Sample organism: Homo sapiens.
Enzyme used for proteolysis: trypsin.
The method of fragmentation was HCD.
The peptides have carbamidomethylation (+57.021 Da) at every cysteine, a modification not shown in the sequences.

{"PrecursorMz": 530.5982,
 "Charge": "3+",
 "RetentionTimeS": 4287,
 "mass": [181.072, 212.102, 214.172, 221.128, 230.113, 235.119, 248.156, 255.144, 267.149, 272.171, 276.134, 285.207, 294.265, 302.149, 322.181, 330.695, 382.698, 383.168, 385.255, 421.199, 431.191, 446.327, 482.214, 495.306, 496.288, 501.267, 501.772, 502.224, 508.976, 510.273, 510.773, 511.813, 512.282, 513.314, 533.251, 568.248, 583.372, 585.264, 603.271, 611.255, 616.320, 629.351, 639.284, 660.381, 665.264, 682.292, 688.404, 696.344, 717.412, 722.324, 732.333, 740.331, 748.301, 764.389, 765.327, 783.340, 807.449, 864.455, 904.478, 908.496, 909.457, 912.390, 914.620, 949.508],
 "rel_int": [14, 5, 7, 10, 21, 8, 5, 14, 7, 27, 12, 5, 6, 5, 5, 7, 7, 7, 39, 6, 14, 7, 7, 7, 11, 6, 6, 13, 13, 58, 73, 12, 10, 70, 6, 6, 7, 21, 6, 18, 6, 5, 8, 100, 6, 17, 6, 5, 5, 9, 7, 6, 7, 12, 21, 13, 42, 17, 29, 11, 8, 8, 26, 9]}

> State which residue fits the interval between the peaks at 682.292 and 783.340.
The observed gap, 101.048, agrees with the residue mass of threonine (T), 101.048.

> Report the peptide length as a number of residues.
13 residues in total.

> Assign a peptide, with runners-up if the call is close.
[Carbamyl]-HPGFEATFFQLPR (prob. 99%)

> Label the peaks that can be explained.
181.07 b1
255.14 y2-17
272.17 y2
276.13 int FQ
302.15 int PGF
322.18 y5-17^2
330.70 y5^2
383.17 b7-18^2
385.26 y3
431.19 int PGFE
482.21 b4
495.31 y4-18
496.29 y4-17
513.31 y4
603.27 b10^2
611.26 b5
660.38 y5
682.29 b6
765.33 b7-18
783.34 b7
807.45 y6
908.50 y7
912.39 b8-18

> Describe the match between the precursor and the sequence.
The calculated m/z comes out at 530.6002, for an error of -3.7 ppm.